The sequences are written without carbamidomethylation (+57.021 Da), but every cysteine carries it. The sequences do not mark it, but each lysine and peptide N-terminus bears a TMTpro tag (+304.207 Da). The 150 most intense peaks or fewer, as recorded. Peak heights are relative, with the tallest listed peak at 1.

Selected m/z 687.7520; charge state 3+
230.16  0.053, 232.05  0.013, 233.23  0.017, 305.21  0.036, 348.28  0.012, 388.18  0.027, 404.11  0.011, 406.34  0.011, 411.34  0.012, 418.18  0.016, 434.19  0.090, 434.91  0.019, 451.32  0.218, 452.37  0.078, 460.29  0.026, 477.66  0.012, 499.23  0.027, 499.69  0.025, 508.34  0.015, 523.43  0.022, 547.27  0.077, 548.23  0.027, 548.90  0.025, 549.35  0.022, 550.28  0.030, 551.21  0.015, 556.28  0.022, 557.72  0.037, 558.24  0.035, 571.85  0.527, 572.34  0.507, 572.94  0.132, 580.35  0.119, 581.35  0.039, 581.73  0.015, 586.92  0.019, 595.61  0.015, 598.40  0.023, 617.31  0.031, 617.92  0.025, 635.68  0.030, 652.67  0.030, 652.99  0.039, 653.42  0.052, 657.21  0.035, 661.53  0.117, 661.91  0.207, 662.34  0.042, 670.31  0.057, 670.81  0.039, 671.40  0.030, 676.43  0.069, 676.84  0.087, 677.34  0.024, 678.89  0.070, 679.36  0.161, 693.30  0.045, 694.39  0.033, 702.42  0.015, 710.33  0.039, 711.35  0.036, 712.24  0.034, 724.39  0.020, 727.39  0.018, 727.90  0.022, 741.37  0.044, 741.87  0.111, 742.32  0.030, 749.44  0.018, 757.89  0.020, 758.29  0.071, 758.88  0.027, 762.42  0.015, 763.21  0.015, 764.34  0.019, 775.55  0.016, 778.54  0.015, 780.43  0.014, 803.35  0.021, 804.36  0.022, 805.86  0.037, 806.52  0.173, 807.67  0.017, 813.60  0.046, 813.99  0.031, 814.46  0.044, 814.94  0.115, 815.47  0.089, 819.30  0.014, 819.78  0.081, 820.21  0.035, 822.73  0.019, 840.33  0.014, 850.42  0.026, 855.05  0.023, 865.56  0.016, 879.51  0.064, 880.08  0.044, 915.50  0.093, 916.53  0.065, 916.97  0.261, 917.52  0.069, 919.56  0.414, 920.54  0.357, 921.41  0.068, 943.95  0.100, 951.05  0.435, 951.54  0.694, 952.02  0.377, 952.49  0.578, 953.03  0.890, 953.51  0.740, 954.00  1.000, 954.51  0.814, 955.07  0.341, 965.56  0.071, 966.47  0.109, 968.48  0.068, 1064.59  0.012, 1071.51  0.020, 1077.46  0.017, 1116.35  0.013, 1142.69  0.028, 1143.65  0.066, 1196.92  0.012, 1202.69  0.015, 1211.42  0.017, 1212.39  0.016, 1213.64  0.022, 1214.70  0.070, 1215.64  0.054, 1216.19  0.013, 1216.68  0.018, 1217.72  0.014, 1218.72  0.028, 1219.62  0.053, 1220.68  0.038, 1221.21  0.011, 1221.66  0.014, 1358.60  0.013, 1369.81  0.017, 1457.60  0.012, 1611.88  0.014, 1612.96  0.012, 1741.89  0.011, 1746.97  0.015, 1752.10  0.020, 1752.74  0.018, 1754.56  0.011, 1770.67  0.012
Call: EIYKPELEK [90%]
Modifications: only the fixed ones; Formula: C77[13C]21H160N14[15N]6O26; Calculated monoisotopic mass: 2060.2339 Da; Precursor error: +0.1 ppm; Matched intensity: 15%; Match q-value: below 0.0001
Peak assignments:
b1 434.19
y1 451.32
y1 M+1 452.37
y5++ 460.29
b2 547.27
b2 M+1 548.23
b4++ 571.85
y2 580.35
y2 M+1 581.35
y6++ 676.84
b3 710.33
b7++ 741.87
y7++ 757.89
y8++ 814.94
y5 919.56
b4 1142.69

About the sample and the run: The sample analysed here came from Streptomyces formicae. Experimental condition: material: whole-cell biomass; medium: SFM agar; time: 5 days growth. enzyme=trypsin. Instrument = Orbitrap Eclipse; fragmentation = CID. Fragment masses are of low resolution, good to about 0.5 m/z.